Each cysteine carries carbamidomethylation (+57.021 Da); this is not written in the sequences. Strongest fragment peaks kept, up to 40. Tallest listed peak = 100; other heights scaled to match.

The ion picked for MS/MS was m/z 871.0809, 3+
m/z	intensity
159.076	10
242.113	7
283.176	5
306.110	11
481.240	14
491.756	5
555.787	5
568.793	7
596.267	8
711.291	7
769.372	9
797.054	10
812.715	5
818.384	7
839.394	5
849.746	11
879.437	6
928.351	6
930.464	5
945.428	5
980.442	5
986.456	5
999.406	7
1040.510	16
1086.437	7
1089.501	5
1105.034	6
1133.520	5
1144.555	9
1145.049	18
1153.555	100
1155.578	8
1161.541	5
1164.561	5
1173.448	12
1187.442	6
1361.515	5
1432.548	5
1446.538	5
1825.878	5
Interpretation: SAM(+15.99)PEGYVQERTIFFKDDGNYK
Chance of being right: 90%
Modifications: oxidation on M3
Theoretical neutral mass: 2610.2061 Da
Precursor mass error: +5.7 ppm
Explained intensity: 65%
Bond coverage: 11 of 21
Measured neutral mass: 2610.221 Da
Order taken from the database: S1-A2, G6-Y7, V8-I13, G19-K22
Fragment ions:
159.076	10	b2
242.113	7	b3-CH4SO
283.176	5	n/a
306.110	11	b3
481.240	14	y4
491.756	5	n/a
555.787	5	n/a
568.793	7	n/a
596.267	8	y5
711.291	7	y6
769.372	9	y19^3+
797.054	10	n/a
812.715	5	n/a
818.384	7	y20^3+
839.394	5	y7
849.746	11	parent-CH4SO^3+
879.437	6	n/a
928.351	6	n/a
930.464	5	y15^2+
945.428	5	n/a
980.442	5	n/a
986.456	5	y8
999.406	7	n/a
1040.510	16	y17^2+
1086.437	7	n/a
1089.501	5	n/a
1105.034	6	y18^2+
1133.520	5	y9
1144.555	9	y19-H2O^2+
1145.049	18	y19-NH3^2+
1153.555	100	y19^2+
1155.578	8	n/a
1161.541	5	n/a
1164.561	5	n/a
1173.448	12	n/a
1187.442	6	n/a
1361.515	5	n/a
1432.548	5	n/a
1446.538	5	n/a
1825.878	5	n/a

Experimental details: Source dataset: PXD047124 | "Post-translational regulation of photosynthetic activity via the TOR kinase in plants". Species: Nicotiana benthamiana. Conditions of this sample: material: leaf; treatment: vehicle (DMSO). Protease: trypsin. Fragmentation was carried out by HCD, with Q Exactive as the instrument.